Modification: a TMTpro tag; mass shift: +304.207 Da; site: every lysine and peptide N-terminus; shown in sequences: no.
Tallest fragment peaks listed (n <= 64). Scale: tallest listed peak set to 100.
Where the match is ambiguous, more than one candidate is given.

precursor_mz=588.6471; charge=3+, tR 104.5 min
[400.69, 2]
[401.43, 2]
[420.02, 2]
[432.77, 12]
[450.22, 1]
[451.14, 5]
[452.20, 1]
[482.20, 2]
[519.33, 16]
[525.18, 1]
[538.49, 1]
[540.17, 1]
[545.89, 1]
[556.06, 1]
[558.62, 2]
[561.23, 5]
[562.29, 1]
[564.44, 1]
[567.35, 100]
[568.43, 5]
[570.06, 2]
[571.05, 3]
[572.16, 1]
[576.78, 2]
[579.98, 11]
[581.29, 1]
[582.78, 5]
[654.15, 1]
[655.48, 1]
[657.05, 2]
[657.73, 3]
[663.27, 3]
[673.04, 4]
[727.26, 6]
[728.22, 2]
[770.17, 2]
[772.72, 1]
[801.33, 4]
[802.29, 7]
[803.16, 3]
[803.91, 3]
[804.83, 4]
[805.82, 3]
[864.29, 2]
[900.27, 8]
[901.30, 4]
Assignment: DYAFVHM[Oxidation]EK
Match probability: 0.99
PTMs: oxidation on M7
Calculated monoisotopic mass: 1762.9209 Da
Interpreted peaks: {"y4++": 432.77, "y1": 451.14, "y1 isotope": 452.20, "b6++": 519.33, "y2": 579.98, "y3": 727.26, "y3 isotope": 728.22, "b4": 801.33, "b5": 900.27, "b5 isotope": 901.30}

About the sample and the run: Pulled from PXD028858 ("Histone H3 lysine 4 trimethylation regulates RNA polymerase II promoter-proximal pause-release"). The sample analysed here came from Mus musculus. Recorded for this sample: strain: E14 embryonic stem cells, DPY30-mAID; material: cells; extract: immunoprecipitate; mixed conditions: vehicle (DMSO) 0 h and auxin 8 h; anti-RNA polymerase II and IgG control pull-downs. enzyme=trypsin. Instrument and fragmentation method: Orbitrap Fusion Lumos, CID. Fragments were measured at unit resolution, so match them within 0.5 m/z.